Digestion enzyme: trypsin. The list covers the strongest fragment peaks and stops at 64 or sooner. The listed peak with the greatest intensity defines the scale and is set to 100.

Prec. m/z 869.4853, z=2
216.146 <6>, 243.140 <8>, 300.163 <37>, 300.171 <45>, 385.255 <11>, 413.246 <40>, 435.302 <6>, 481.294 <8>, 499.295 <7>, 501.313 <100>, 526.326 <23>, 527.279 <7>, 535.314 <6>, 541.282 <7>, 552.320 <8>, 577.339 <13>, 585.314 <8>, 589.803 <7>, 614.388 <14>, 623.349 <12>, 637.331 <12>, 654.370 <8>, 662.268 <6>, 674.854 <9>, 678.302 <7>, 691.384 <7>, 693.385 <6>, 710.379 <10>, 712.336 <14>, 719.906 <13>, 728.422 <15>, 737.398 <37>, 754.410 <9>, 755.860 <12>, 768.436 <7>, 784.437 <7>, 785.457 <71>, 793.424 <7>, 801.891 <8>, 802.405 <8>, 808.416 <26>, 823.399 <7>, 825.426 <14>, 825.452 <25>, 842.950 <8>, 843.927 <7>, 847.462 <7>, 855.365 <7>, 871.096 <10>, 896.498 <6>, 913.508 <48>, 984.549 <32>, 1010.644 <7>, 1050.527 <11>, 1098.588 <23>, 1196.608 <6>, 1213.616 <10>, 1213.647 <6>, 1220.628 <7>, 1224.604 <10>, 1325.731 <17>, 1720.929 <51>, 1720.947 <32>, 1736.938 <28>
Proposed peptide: GIEILNNAQGNLPAVSK
Est. probability: 99%
Mods: none | Molecular formula: C75H128N22O25 | Theoretical neutral mass: 1736.9421 Da | Share of listed intensity explained: 38% | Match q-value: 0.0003 | Measured neutral mass: 1736.956 Da | Residues whose order the peaks leave open: G1-I2, L12-K17
What each peak is:
413.246 → b4
526.326 → b5
541.282 → y11-NH3^2+
614.388 → y6
623.349 → b6-NH3
719.906 → y14^2+
728.422 → y7
754.410 → b7
768.436 → y8-NH3
784.437 → y15^2+
785.457 → y8
808.416 → b8-NH3
825.452 → b8
896.498 → y9-NH3
913.508 → y9
984.549 → y10
1098.588 → y11
1220.628 → b12-NH3
1325.731 → y13